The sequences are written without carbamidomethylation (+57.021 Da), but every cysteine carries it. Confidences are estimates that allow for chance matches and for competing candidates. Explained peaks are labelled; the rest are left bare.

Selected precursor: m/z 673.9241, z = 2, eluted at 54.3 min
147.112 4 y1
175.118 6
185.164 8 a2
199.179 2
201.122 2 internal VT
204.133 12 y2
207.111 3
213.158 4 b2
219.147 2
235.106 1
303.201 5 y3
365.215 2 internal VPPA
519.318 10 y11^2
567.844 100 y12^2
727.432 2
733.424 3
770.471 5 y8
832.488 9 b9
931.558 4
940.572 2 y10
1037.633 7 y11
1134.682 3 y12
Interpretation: IVPPAVTGPLVVGK (0.99)
Calculated monoisotopic mass: 1345.8333 Da
Mass error: +0.2 ppm
Backbone bonds with an ion: 8 of 13
Neutral mass: 1345.834 Da

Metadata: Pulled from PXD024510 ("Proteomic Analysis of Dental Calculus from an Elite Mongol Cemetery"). Sample conditions: organism: Homo sapiens; material: dental calculus (archaeological); extract: SP3 protein extraction, trypsin digest. Protein cleavage by trypsin. Data were collected on Q Exactive.